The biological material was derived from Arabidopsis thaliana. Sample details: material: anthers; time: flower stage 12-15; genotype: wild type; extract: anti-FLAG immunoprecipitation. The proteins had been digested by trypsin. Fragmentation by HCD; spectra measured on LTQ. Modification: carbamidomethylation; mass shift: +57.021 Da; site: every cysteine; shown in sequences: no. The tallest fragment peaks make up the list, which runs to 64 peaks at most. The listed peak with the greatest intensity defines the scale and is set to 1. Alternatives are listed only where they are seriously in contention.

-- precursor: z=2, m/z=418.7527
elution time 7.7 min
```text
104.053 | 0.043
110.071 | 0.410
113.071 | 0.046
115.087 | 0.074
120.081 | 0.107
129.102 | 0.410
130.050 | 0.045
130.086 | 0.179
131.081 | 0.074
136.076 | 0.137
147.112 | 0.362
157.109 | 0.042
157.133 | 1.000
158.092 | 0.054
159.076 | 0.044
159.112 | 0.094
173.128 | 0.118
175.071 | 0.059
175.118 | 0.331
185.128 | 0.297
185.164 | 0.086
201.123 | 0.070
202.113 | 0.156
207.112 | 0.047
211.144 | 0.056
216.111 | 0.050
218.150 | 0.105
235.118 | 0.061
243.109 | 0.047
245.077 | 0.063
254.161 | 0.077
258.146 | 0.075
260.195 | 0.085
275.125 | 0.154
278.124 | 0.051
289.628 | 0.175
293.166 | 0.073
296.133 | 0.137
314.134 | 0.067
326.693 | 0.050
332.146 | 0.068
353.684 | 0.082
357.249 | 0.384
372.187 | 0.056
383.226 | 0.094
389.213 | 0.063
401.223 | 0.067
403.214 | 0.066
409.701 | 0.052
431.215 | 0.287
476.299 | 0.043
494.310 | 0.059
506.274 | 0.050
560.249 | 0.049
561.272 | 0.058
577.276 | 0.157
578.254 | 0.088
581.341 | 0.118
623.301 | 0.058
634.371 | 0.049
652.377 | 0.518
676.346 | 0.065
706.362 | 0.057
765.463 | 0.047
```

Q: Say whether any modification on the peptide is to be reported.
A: No reportable modification.

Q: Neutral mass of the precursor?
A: 835.491 Da, the result of (m/z minus 1.00728) times 2.

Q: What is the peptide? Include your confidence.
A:
1. ALASHPIK (very high)

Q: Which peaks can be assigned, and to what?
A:
ion	m/z
y1 +K	147.112
y2 +I	260.195
y3 +P	357.249
y4 +H	494.310
y5 +S	581.341
y6 +A	652.377
y6 2+	326.693
y7 +L	765.463
b2 +AL	185.128
y1-H2O	129.102
y1-NH3	130.086
y4-H2O	476.299
y6-H2O	634.371
a2	157.133
internal AS-CO	131.081
internal AS	159.076
internal PI	211.144
internal HP	235.118
internal ASH-H2O	278.124
internal ASH	296.133
imm. H	110.071
Probable second peptide in the scan: HHGVM[+15.9949]VGMNQK/3 at m/z 418.53, with b2 275.125, b3 332.146, y3 389.213, b4 431.215, y5 577.276, y6 676.346